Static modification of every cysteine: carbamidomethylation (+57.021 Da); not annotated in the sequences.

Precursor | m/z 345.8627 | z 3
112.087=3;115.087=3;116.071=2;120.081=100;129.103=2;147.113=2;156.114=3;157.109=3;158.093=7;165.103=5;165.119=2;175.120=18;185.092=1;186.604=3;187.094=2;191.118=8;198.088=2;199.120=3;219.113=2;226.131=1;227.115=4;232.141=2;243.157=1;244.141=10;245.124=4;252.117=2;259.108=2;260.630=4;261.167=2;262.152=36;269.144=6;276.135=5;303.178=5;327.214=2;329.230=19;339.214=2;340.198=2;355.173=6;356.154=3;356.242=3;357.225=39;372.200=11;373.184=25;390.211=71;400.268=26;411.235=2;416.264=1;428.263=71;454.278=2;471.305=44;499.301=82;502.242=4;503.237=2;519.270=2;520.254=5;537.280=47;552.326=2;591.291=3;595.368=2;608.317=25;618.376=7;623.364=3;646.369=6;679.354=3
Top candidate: RSIAAFQSR
Conf.: 99%
Mods: none; Molecular formula: C44H74N16O13; Calculated mass: 1034.5621 Da; Explained intensity: 91%; From protein: Hydroperoxide isomerase ALOXE3 (ALOXE3, Q9BYJ1); Location: 670-678; Measured neutral mass: 1034.566 Da; Stretches of unproven order: R1-S2
Peaks accounted for: {"R-NH3 immonium": 112.087, "F immonium": 120.081, "y1-H2O": 157.109, "y1-NH3": 158.093, "y1": 175.120, "y3-H2O²⁺": 186.604, "y3-NH3²⁺": 187.094, "int AF-CO": 191.118, "int AF": 219.113, "b2-H2O": 226.131, "b2-NH3": 227.115, "b2": 244.141, "y2-NH3": 245.124, "y4-NH3²⁺": 260.630, "y2": 262.152, "y4²⁺": 269.144, "int FQ": 276.135, "a3": 329.230, "b3-H2O": 339.214, "b3-NH3": 340.198, "b3": 357.225, "y3-H2O": 372.200, "y3-NH3": 373.184, "y3": 390.211, "a4": 400.268, "b4-NH3": 411.235, "b4": 428.263, "a5": 471.305, "b5": 499.301, "y4-H2O": 519.270, "y4-NH3": 520.254, "y4": 537.280, "y5-NH3": 591.291, "y5": 608.317, "a6": 618.376, "b6": 646.369, "y6": 679.354}

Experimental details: This one is from Homo sapiens. enzyme=trypsin. Fragmentation = HCD.